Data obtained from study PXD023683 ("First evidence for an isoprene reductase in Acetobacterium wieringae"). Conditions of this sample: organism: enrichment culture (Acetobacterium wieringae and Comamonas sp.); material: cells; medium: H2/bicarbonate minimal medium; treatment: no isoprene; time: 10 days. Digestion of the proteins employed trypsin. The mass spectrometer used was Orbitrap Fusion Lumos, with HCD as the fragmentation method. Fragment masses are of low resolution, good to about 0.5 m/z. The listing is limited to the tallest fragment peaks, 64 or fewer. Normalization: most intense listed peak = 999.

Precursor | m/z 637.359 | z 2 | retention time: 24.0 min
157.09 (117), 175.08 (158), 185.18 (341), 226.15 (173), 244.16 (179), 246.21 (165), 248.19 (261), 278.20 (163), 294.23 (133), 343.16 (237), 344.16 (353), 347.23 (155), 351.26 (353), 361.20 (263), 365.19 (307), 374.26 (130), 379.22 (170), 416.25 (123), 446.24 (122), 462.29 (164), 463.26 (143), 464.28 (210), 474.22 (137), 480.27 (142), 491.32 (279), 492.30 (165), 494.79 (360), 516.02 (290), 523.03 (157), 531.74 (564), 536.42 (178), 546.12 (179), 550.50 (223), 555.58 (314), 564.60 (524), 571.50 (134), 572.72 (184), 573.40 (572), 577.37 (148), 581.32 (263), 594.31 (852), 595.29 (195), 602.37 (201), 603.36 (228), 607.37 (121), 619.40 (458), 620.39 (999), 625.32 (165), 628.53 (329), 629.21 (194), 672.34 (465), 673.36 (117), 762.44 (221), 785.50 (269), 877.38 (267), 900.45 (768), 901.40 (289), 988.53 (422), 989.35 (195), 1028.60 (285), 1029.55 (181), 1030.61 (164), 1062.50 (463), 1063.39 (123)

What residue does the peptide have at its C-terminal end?
K, lysine.

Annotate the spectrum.
246.21 is y2; 374.26 is y3; 564.60 is b10^2; 602.37 is y5; 628.53 is p-H2O^2; 672.34 is b6; 673.36 is b6+i; 785.50 is b7; 900.45 is b8; 901.40 is b8+i; 1028.60 is b9; 1029.55 is b9+i

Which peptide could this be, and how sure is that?
RAVETDLDKVK, high

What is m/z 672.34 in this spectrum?
For m/z 672.34, the assignment is b6: the first 6 residues (RAVETD), charge 1+.

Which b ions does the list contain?
b6, b7, b8, b9 and b10.

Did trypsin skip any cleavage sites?
The enzyme failed to cut after R1 and K9, giving a count of 2.